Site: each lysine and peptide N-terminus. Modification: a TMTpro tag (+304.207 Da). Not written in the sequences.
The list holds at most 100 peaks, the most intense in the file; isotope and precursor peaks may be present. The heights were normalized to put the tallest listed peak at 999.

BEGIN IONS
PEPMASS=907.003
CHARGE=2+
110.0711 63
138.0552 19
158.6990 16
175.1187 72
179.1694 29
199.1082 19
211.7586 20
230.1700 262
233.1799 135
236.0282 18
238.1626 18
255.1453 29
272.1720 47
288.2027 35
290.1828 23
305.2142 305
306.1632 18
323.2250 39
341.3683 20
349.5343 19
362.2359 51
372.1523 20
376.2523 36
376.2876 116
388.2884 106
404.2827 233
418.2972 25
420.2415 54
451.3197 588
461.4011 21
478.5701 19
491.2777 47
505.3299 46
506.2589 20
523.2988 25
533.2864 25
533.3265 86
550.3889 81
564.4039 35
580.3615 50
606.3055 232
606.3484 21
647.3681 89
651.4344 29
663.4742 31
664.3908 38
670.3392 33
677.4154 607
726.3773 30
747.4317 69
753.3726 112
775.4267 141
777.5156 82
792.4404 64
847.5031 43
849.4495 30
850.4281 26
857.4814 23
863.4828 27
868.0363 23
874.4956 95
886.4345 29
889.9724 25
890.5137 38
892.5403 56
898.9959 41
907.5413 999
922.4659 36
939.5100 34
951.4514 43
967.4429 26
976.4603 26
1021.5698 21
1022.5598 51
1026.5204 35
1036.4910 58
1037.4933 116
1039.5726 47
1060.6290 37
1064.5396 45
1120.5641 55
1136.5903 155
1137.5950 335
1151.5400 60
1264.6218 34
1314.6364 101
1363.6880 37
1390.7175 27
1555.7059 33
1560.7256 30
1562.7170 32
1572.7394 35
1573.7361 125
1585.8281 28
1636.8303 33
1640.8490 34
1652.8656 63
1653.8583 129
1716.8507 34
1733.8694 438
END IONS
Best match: VENQVFDPEK (0.99)
Share of listed intensity explained: 33% | Backbone bonds with an ion: 9 of 9 | Protein: Translocating chain-associated membrane protein 2 (Tram2, Q924Z5) | Location: 274-283 | Neutral mass: 1811.991 Da | Order not shown by the fragments: none
Explained peaks: 305.2142 is intact tag, 372.1523 is int. ENQ, 376.2876 is a1, 404.2827 is b1, 451.3197 is y1, 505.3299 is a2, 533.3265 is b2, 580.3615 is y2, 647.3681 is b3, 677.4154 is y3, 747.4317 is a4, 775.4267 is b4, 792.4404 is y4, 874.4956 is b5, 939.5100 is y5, 1021.5698 is b6, 1136.5903 is b7

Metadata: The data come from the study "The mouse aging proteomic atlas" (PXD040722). The sample was taken from Mus musculus. Experimental condition: strain: C57BL/6J; genotype: wild type; mixed in run: ages 6, 15, 24 and 30 months. The peptides come from proteins digested with trypsin. Instrument = Orbitrap Fusion Lumos.